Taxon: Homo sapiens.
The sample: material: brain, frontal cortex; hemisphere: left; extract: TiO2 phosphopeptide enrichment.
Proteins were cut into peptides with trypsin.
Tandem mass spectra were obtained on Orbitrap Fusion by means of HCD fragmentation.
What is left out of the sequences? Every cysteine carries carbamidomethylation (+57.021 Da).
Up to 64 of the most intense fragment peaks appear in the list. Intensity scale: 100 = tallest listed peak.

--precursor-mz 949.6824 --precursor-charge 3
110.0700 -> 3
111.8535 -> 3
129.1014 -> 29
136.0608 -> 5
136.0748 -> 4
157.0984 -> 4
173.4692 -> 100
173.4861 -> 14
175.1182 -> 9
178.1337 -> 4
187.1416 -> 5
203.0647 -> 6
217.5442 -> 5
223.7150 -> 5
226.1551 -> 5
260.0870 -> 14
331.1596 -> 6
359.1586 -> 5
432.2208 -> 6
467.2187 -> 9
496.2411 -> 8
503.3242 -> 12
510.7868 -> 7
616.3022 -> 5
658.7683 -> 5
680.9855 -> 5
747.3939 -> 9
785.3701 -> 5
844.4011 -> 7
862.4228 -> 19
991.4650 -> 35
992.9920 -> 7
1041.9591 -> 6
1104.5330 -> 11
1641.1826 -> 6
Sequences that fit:
1. SDGVKES[Phospho]S[Phospho]ES[Phospho]TNT[Phospho]TIEDEDTKVR [0.15]
2. SDGVKES[Phospho]S[Phospho]ES[Phospho]T[Phospho]NTTIEDEDTKVR [0.15]
3. SDGVKES[Phospho]S[Phospho]EST[Phospho]NT[Phospho]TIEDEDTKVR [0.10]
4. SDGVKESS[Phospho]ES[Phospho]T[Phospho]NT[Phospho]TIEDEDTKVR [0.10]
The fragments leave the site open.
Measured neutral mass: 2846.025 Da
Peak annotations (top candidate): y8 = 991.4650 | y7 = 862.4228 | b3 = 260.0870 | y4 = 503.3242 | y9 = 1104.5330 | y6 = 747.3939 | y1 = 175.1182 | y8++ = 496.2411 | y7-H2O = 844.4011 | a4 = 331.1596 | b2 = 203.0647 | b4 = 359.1586 | b6 = 616.3022